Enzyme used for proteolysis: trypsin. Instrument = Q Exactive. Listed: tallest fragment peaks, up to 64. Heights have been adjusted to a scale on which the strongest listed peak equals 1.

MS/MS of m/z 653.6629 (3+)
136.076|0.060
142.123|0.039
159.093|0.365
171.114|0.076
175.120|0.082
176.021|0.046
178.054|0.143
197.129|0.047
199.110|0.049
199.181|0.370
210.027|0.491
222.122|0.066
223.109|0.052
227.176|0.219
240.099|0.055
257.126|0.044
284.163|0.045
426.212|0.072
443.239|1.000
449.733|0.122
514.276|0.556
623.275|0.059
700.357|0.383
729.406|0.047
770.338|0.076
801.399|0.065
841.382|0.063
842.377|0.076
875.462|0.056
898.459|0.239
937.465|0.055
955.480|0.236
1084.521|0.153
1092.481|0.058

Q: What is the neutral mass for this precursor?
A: 1957.967 Da, found by subtracting 1.00728 from the m/z and multiplying the difference by 3.

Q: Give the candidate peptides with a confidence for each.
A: ILSTGFQQEGPTWAPNGR, 99%

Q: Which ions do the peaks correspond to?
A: 443.239 [y4+] | 514.276 [y5+] | 700.357 [y6+] | 199.181 [a2+] | 159.093 [imm W] | 898.459 [y8+] | 955.480 [y9+] | 227.176 [b2+] | 1084.521 [y10+] | 449.733 [y8++] | 175.120 [y1+] | 171.114 [int. PT-CO] | 426.212 [y4-NH3+] | 222.122 [y4++] | 801.399 [y7+] | 875.462 [b8+] | 937.465 [y9-H2O+] | 199.110 [int. PT] | 257.126 [int. QQ]

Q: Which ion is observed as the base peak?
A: mz=443.239; ion=y4+; description=the last 4 residues (PNGR), charge 1+

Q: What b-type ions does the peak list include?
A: b2 and b8.

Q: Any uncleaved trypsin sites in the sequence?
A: Missed cleavages: none.

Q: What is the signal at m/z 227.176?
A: The peak at m/z 227.176 comes from b2+, that is, the first 2 residues (IL), charge 1+.